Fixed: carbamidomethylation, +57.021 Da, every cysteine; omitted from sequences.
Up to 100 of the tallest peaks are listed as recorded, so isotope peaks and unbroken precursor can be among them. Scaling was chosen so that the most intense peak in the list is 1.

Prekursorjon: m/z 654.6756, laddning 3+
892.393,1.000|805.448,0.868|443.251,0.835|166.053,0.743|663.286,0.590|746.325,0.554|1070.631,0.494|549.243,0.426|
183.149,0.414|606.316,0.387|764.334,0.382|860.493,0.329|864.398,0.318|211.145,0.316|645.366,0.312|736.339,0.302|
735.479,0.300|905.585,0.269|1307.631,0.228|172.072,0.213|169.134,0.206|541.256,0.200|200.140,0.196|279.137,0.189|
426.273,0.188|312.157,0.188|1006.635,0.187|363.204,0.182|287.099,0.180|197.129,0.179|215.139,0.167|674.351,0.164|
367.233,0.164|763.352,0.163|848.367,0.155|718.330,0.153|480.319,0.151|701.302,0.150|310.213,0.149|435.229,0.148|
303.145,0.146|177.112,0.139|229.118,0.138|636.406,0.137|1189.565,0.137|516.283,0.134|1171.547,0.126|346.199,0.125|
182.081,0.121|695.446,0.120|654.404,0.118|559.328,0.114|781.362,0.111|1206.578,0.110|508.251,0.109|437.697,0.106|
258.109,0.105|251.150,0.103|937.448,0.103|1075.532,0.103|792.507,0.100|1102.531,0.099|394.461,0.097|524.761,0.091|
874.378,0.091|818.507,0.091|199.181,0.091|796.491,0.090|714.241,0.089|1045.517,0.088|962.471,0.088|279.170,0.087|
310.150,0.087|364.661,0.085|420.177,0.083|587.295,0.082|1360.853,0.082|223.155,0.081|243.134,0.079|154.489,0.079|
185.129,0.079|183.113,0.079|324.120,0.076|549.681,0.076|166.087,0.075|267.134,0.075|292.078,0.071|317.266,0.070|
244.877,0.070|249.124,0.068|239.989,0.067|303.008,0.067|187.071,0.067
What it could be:
  YRGGDNTQPISKPIVGLM[Oxidation], probability 0.99
Modified residues: oxidation on M18 | Formula: C85H140N24O27S | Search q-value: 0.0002 | From protein: Putative tricarboxylate transport protein, mitochondrial (K11H3.3, P34519) | Position in protein: 209-226 | Organism: Caenorhabditis elegans
Identified fragments: y1 = 166.053, y2-CH4SO = 215.139, y2 = 279.137, internal-GDN = 287.099, b2-NH3 = 303.145, internal-PIV = 310.213, internal-PIVG = 367.233, internal-PISK = 426.273, y4 = 435.229, b8-H2O²⁺ = 437.697, internal-PIVGL = 480.319, b5 = 549.243, internal-PISKPI = 636.406, y6 = 645.366, b6 = 663.286, a7 = 736.339, b7-H2O = 746.325, b7 = 764.334, y8-CH4SO = 796.491, y8 = 860.493, a8 = 864.398, b8-H2O = 874.378, b8 = 892.393, y10-CH4SO = 1006.635, y10 = 1070.631, b10 = 1102.531, b11-H2O = 1171.547, b11 = 1189.565

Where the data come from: This one is from Caenorhabditis elegans. Experimental condition: strain: syp-4::ha(ie29); gfp::cosa-1(meIs8); genotype: HA-tagged SYP-4, GFP-tagged COSA-1; material: meiotic nuclei from germline; time: young adult (48 hours after L1); medium: peptone-enriched nematode growth medium with E. coli OP50; treatment: bait: anti-HA antibody (SYP-4::HA); extract: anti-HA immunoprecipitation, in-gel digestion. Proteolytic enzyme: chymotrypsin.